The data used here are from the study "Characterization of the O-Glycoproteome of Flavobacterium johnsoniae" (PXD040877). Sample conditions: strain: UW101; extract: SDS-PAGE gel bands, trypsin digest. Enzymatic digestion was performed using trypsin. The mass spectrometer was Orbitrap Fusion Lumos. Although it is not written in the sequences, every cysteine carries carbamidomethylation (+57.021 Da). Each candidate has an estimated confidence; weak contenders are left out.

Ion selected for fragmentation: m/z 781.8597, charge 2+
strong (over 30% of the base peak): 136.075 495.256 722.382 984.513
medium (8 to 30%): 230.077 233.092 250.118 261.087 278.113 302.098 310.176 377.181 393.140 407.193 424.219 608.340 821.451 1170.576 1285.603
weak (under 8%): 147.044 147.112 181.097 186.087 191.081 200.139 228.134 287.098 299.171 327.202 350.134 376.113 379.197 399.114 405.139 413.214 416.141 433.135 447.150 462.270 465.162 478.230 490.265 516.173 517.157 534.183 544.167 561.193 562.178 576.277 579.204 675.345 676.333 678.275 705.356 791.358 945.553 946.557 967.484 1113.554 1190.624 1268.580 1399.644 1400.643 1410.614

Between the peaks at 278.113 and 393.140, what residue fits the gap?
Subtraction gives 115.027, which matches the residue mass of aspartate (D) (115.027).

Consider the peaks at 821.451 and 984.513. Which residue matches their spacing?
The spacing of 163.062 matches tyrosine (Y), whose residue mass is 163.063.

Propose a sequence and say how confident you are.
YNDGEYVNIANYK
Chance of being right: 0.99

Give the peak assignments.
* 136.075 = imm(Y)
* 147.112 = y1
* 186.087 = internal AN
* 200.139 = internal NI-CO
* 228.134 = internal NI
* 230.077 = internal ND
* 250.118 = a2
* 261.087 = b2-NH3
* 278.113 = b2
* 287.098 = internal NDG
* 299.171 = internal NIA
* 302.098 = internal DGE
* 310.176 = y2
* 327.202 = internal VNI
* 350.134 = internal GEY
* 376.113 = b3-NH3
* 377.181 = internal YVN
* 393.140 = b3
* 407.193 = y3-NH3
* 413.214 = internal NIAN
* 416.141 = internal NDGE
* 424.219 = y3
* 433.135 = b4-NH3
* 465.162 = internal DGEY
* 478.230 = y4-NH3
* 490.265 = internal YVNI
* 495.256 = y4
* 561.193 = b5-H2O
* 562.178 = b5-NH3
* 579.204 = b5
* 608.340 = y5
* 705.356 = y6-NH3
* 722.382 = y6
* 821.451 = y7
* 967.484 = y8-NH3
* 984.513 = y8
* 1113.554 = y9
* 1170.576 = y10
* 1268.580 = y11-NH3
* 1285.603 = y11
* 1399.644 = y12
* 1400.643 = y12 isotope

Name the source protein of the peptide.
VWFA domain-containing protein (Fjoh_2058, A5FI82), residues 602 to 614.

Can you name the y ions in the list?
y1, y2, y3, y4, y5, y6, y7, y8, y9, y10, y11 and y12.

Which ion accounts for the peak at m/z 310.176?
At m/z 310.176 the ion is y2, which denotes the last 2 residues (YK), charge 1+.